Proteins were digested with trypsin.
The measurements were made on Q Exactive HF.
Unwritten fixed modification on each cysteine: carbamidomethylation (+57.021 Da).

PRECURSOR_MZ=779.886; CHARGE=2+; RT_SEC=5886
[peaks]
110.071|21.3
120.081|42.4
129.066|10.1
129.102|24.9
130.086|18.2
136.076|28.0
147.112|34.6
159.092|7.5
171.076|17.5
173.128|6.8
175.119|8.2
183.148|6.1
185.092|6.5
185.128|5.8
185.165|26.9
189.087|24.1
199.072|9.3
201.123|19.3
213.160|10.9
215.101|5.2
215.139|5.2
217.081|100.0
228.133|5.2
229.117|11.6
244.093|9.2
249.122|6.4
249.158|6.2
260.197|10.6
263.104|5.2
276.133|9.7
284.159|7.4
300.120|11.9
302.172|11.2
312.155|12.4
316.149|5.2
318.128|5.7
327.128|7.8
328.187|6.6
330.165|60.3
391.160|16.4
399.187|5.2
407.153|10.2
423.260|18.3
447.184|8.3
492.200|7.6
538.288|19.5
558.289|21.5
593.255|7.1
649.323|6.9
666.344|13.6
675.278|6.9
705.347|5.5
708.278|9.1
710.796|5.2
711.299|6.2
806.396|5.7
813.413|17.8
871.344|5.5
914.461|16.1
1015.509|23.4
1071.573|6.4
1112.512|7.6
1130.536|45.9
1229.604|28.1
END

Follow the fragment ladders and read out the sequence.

The precursor has m/z 779.886 and charge 2+, which gives a neutral mass of 1557.757 Da.

y ions: C-terminus first, starting mass water plus a proton (19.018):
y1 147.112: +128.094 = K
y2 260.197: +113.085 = L/I
y3 423.260: +163.063 = Y
y4 538.288: +115.028 = D
y5 666.344: +128.056 = Q
y6 813.413: +147.069 = F
y7 914.461: +101.048 = T
y8 1015.509: +101.048 = T
y9 1130.536: +115.027 = D
y10 1229.604: +99.068 = V
MH+ minus the last y ion: 329.16 = a stretch that the mass alone does not identify

b-ion ladder, read starting at the N-terminus, from a single proton (1.007):
b2 217.081: +216.074 = possibly D + T, or E + S
b3 330.165: +113.084 = L/I

Combined: <216.074>LVDTTFQDYLK. These steps give only the mass of each gap. I and L are not distinguished.

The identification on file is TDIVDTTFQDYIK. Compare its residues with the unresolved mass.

Gap 216.074 -> TD (216.075)
Whole peptide: calculated 1557.756 Da, measured 1557.757.

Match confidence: 99%
Marked peaks:
217.081  b2
330.165  b3
1130.536  y9
120.081  Imm-F
147.112  y1
1229.604  y10
136.076  Imm-Y
185.165  IV-CO internal
129.102  y1-H2O
189.087  a2
1015.509  y8
538.288  y4
201.123  DI-CO internal
423.260  y3
130.086  y1-NH3
813.413  y6
391.160  FQD internal
914.461  y7
666.344  y5
312.155  b3-H2O
300.120  DTT-H2O internal
229.117  DI internal
302.172  a3
213.160  IV internal
260.197  y2
407.153  QDY internal
276.133  FQ internal
199.072  b2-H2O
244.093  QD internal
649.323  y5-NH3
328.187  DIV internal
249.122  TF internal
318.128  DTT internal
215.101  VD internal
316.149  VDT internal